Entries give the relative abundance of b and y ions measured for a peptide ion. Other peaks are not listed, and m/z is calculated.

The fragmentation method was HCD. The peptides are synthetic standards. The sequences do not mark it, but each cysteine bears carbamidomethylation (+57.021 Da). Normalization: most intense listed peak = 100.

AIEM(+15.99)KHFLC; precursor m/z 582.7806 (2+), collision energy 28
179.048 / 100 y1
185.128 / 53 b2
292.133 / 40 y2
314.171 / 11 b3
363.684 / 5 b6 2+
426.199 / 6 y6 2+
437.218 / 21 b7 2+
439.201 / 10 y3
461.206 / 5 b4
490.720 / 42 y7 2+
493.760 / 21 b8 2+
547.262 / 23 y8 2+
576.260 / 18 y4
589.301 / 4 b5
704.355 / 18 y5
726.360 / 7 b6
851.390 / 19 y6
873.429 / 22 b7
980.433 / 47 y7
986.513 / 17 b8

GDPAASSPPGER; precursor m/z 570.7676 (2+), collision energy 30
175.119 / 9 y1
270.108 / 12 b3
341.146 / 14 b4
412.183 / 28 b5
458.236 / 4 y4
484.743 / 100 y10 2+
499.215 / 11 b6
542.257 / 3 y11 2+
555.289 / 50 y5
586.247 / 9 b7
642.321 / 30 y6
729.353 / 61 y7
800.390 / 52 y8
871.427 / 18 y9
968.480 / 5 y10

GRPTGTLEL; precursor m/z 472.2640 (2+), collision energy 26
132.102 / 62 y1
214.130 / 6 b2
261.145 / 15 y2
285.653 / 5 b6 2+
311.183 / 1 b3
342.195 / 24 b7 2+
374.229 / 2 y3
406.717 / 51 b8 2+
412.230 / 3 b4
469.252 / 4 b5
570.299 / 43 b6
683.383 / 100 b7
730.398 / 4 y7
812.426 / 95 b8

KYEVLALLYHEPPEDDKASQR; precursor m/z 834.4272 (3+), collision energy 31
175.119 / 10 y1
292.166 / 8 b2
421.208 / 8 b3
461.247 / 4 y4
520.277 / 5 b4
523.249 / 18 y9 2+
571.775 / 93 y10 2+
589.342 / 18 y5
615.848 / 12 b10 2+
633.361 / 3 b5
680.369 / 21 b11 2+
704.369 / 15 y6
704.826 / 6 y12 2+
786.358 / 7 y13 2+
817.482 / 8 b7
819.396 / 3 y7
842.900 / 4 y14 2+
899.442 / 6 y15 2+
899.457 / 6 b15 2+
930.566 / 10 b8
934.961 / 8 y16 2+
948.438 / 5 y8
991.503 / 12 y17 2+
1041.037 / 5 y18 2+
1045.491 / 19 y9
1093.629 / 15 b9
1105.558 / 16 y19 2+
1142.544 / 100 y10
1187.090 / 11 y20 2+
1230.688 / 4 b10
1271.586 / 14 y11
1359.731 / 13 b11
1408.645 / 9 y12

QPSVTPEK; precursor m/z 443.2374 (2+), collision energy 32
147.113 / 96 y1
226.119 / 17 b2
276.155 / 17 y2
373.208 / 100 y3
474.256 / 88 y4
660.356 / 47 y6

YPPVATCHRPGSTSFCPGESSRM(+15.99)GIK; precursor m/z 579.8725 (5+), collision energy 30
147.113 / 10 y1
261.123 / 21 b2
359.850 / 7 y10 3+
397.713 / 3 y7 2+
413.194 / 3 y11 3+
490.745 / 4 y9 2+
539.271 / 100 y10 2+
619.287 / 25 y11 2+
736.337 / 3 y13 2+
756.357 / 14 b14 2+
790.025 / 4 y21 3+
794.419 / 6 y7
813.704 / 25 y22 3+
829.891 / 10 b15 2+
830.377 / 11 y15 2+
907.414 / 4 y17 2+
1077.536 / 12 y10

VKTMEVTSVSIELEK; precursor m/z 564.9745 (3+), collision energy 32
147.113 / 20 y1
228.171 / 4 b2
276.155 / 11 y2
389.239 / 15 y3
395.212 / 3 b7 2+
518.282 / 21 y4
589.301 / 19 b5
631.366 / 19 y5
688.370 / 14 b6
709.384 / 4 b13 2+
718.398 / 100 y6
817.467 / 23 y7
876.450 / 11 b8
904.499 / 35 y8
1005.546 / 5 y9

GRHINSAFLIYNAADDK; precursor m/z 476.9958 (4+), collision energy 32
147.113 / 16 y1
214.130 / 1 b2
262.140 / 47 y2
289.662 / 6 b5 2+
333.178 / 17 b6 2+
351.189 / 4 b3
368.696 / 63 b7 2+
377.167 / 26 y3
398.677 / 3 y7 2+
442.230 / 100 b8 2+
448.204 / 37 y4
464.273 / 4 b4
498.772 / 64 b9 2+
519.241 / 42 y5
555.314 / 11 b10 2+
578.316 / 4 b5
633.284 / 50 y6
636.846 / 2 b11 2+
665.348 / 2 b6
736.385 / 43 b7
796.347 / 34 y7
883.453 / 68 b8
909.431 / 2 y8
996.537 / 37 b9
1109.621 / 5 b10

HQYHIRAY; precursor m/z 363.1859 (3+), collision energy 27
182.081 / 11 y1
253.118 / 3 y2
266.125 / 22 b2
283.627 / 20 b4 2+
330.185 / 20 y5 2+
340.169 / 1 b5 2+
409.219 / 36 y3
411.716 / 7 y6 2+
418.220 / 6 b6 2+
429.188 / 23 b3
453.738 / 2 b7 2+
475.746 / 5 y7 2+
522.303 / 100 y4
566.247 / 13 b4
659.362 / 23 y5

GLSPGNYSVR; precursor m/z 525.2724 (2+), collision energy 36
171.113 / 50 b2
175.119 / 21 y1
258.145 / 12 b3
274.187 / 5 y2
361.219 / 17 y3
396.704 / 91 y7 2+
440.220 / 7 y8 2+
524.283 / 19 y4
638.326 / 34 y5
695.347 / 87 y6
792.400 / 100 y7
879.432 / 33 y8